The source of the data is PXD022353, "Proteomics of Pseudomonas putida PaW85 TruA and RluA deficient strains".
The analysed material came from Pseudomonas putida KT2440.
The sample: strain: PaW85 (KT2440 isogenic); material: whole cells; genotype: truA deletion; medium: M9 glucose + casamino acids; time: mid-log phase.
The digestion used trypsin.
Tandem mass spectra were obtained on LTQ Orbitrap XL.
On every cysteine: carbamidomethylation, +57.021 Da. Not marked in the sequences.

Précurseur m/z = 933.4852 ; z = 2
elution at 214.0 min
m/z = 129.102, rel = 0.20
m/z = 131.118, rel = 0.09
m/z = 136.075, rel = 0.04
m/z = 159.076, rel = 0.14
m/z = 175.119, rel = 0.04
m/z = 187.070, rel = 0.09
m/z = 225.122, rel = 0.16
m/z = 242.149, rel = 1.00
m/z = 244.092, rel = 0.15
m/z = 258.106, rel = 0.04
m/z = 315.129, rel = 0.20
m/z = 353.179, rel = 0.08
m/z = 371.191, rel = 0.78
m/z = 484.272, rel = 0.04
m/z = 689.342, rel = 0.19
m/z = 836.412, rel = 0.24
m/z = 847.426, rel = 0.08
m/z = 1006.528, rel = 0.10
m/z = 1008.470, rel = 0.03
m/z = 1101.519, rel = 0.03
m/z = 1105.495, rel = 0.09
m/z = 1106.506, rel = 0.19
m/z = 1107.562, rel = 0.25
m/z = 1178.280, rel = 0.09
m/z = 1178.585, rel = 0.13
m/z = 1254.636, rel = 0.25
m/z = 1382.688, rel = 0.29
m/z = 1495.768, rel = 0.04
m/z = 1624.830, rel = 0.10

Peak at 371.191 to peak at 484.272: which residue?
A difference of 113.081 is observed; it matches leucine or isoleucine (L/I), residue mass 113.084.

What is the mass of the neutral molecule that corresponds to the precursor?
Multiplying (m/z − 1.00728) by 2 gives a neutral mass of 1864.956 Da.

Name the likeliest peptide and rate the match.
LQELGAFTAVFKVENEA (prob. 99%)

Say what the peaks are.
689.34 (y6+); 836.41 (y7+); 1006.53 (y9+); 1107.56 (y10+); 1254.64 (y11+); 1382.69 (y13+); 1495.77 (y14+); 1624.83 (y15+); 242.15 (b2+); 371.19 (b3+); 484.27 (b4+); 315.13 (y3-H2O+); 225.12 (b2-NH3+); 353.18 (b3-H2O+); 244.09 (internal EN); 258.11 (internal QE)

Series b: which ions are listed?
b2, b3 and b4.

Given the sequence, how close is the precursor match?
Calculated m/z 933.4858 implies an error of -0.7 ppm.

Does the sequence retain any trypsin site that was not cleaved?
Missed after K12; count 1.